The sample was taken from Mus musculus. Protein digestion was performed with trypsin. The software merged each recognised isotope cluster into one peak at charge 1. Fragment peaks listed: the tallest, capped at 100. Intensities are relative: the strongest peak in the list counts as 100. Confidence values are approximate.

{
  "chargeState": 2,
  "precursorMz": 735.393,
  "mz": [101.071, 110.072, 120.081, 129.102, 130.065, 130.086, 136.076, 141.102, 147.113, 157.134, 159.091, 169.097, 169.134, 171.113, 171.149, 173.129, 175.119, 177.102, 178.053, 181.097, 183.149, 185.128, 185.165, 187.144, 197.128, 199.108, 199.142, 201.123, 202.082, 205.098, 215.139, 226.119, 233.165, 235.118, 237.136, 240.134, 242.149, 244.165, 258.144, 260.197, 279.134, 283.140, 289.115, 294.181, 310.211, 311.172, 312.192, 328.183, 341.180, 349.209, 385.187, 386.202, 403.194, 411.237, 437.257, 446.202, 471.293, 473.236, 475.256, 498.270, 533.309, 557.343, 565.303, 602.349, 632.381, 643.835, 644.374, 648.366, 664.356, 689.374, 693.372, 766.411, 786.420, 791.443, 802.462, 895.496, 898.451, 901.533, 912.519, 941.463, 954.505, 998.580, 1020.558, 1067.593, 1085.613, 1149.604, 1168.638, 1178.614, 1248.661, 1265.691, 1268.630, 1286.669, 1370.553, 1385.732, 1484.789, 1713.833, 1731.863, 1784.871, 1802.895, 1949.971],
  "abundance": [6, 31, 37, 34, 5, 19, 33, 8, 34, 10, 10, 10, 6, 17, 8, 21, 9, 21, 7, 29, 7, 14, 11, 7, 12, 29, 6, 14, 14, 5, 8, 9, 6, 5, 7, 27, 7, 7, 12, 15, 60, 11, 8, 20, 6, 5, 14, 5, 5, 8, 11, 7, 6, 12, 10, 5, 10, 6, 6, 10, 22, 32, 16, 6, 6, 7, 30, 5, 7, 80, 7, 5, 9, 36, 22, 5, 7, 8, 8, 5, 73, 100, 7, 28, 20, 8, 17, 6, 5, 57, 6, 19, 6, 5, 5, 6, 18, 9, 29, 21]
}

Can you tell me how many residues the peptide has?
Number of residues: 13.

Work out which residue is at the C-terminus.
It is lysine (K).

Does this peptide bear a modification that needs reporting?
No modification to report.

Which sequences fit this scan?
GFPTIYFSPANKK
Assignment confidence: 99%

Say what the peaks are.
120.081 [Imm-F] | 129.102 [y1-H2O] | 130.086 [y1-NH3] | 136.076 [Imm-Y] | 147.113 [y1] | 177.102 [a2] | 205.098 [b2] | 283.140 [internal PAN] | 294.181 [internal PTI-H2O] | 312.192 [internal PTI] | 385.187 [b4-H2O] | 403.194 [b4] | 411.237 [internal PANK] | 475.256 [internal PTIY] | 498.270 [b5-H2O] | 557.343 [y5] | 644.374 [y6] | 791.443 [y7] | 954.505 [y8] | 1067.593 [y9] | 1168.638 [y10] | 1248.661 [y11-NH3] | 1265.691 [y11]

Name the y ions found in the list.
y1, y5, y6, y7, y8, y9, y10 and y11.

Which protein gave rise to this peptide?
Protein disulfide-isomerase A3 (Pdia3, P27773), residues 449 to 461.